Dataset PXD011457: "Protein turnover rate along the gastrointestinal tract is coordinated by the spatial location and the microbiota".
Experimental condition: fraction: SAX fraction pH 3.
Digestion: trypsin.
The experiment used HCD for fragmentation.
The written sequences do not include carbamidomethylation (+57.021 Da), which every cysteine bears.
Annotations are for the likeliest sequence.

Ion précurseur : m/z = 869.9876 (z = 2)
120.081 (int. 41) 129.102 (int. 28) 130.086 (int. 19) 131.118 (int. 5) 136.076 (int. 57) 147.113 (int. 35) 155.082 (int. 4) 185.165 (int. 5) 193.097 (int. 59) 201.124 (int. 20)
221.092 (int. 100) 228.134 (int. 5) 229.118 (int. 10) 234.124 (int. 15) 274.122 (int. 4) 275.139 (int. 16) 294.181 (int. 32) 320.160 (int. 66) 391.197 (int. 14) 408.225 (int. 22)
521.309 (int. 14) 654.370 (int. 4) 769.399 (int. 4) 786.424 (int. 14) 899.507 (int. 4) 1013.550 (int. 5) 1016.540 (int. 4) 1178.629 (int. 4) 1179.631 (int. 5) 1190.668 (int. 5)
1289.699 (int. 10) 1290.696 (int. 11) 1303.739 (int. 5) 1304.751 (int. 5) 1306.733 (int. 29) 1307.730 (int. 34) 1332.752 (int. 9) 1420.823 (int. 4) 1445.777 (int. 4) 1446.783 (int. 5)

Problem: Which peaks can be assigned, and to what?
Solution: 147.113 = y1 +K; 294.181 = y2 +F; 408.225 = y3 +N; 521.309 = y4 +I; 1306.733 = y11; 221.092 = b2 +GY; 320.160 = b3 +V; 129.102 = y1-H2O; 130.086 = y1-NH3; 391.197 = y3-NH3; 1289.699 = y11-NH3; 193.097 = a2; 228.134 = internal IN; 120.081 = immonium F; 136.076 = immonium Y; 1290.696 = y11-NH3 13C; 1307.730 = y11 13C

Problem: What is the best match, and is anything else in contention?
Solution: {"GYVLPTARNFVINFK": 0.99}

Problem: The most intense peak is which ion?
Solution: At m/z 221.092: b2, corresponding to the first 2 residues (GY), charge 1+.

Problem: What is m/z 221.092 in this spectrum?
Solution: m/z 221.092 is labelled b2, which refers to the first 2 residues (GY), charge 1+.